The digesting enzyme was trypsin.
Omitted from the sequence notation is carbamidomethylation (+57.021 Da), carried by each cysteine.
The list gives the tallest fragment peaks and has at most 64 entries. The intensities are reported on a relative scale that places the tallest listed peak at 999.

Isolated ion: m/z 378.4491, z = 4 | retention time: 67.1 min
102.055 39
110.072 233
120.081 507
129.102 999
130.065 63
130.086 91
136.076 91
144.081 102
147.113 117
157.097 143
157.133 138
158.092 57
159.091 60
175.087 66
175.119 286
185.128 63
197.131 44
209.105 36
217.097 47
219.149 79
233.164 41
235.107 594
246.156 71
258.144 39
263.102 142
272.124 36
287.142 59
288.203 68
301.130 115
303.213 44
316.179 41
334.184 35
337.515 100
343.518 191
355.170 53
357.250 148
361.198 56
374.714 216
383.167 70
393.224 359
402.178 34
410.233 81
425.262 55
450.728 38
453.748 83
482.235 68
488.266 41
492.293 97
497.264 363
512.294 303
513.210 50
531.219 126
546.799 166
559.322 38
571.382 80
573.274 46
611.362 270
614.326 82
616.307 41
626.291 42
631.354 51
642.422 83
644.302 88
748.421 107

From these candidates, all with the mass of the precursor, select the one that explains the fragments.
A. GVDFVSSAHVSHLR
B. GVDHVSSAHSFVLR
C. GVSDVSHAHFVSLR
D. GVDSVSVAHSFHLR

Best fit: A
Matched ions (b and y): 13 for A, 4 for B, 3 for C and 5 for D.

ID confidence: very high, 99%
Ion assignments: y1 (175.119); y2 (288.203); y3 (425.262); y4 (512.294); y5 (611.362); y6 (748.421); y6(2+) (374.714); y7(2+) (410.233); y8(2+) (453.748); y9(2+) (497.264); y10(2+) (546.799); b2 (157.097); b3 (272.124); y1-NH3 (158.092); a2 (129.102); internal-AH (209.105); internal-DF-CO (235.107); internal-DF (263.102); internal-SSAH (383.167); immonium H (110.072); immonium F (120.081)